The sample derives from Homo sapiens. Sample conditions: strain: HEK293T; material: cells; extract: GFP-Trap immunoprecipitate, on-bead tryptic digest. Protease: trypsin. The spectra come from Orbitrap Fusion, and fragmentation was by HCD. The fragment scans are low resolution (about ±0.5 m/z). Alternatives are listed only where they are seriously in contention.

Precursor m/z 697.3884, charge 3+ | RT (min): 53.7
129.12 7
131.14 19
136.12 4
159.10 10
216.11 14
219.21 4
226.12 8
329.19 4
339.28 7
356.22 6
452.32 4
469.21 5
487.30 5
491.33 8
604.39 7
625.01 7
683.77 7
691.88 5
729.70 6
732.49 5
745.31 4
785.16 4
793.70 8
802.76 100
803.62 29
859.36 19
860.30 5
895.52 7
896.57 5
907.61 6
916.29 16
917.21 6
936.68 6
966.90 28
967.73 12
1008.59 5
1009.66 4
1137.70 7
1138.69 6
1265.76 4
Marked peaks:
491.33,y4
604.39,y5
732.49,y6
895.52,y7
1008.59,y8
1137.70,y9
1265.76,y10
802.76,y13^2
859.36,y14^2
916.29,y15^2
966.90,y16^2
159.10,b2
487.30,b5
129.12,y1-H2O
356.22,b4-H2O
469.21,b5-H2O
131.14,a2
136.12,immonium Y
896.57,y7 iso1
1138.69,y9 iso1
Top candidate: SATNLPQLKELYQLSKEK
Match confidence: 0.99
PTMs: none | Elemental formula: C93H156N24O30 | Monoisotopic mass: 2089.1419 Da | Precursor mass error: +0.7 ppm | Backbone bonds with an ion: 11 of 17 | From protein: DNA ligase 3 (LIG3, P49916) | Protein's organism: Homo sapiens | Observed mass: 2089.143 Da | Order not shown by the fragments: S1-A2, P6-L8, S15-K18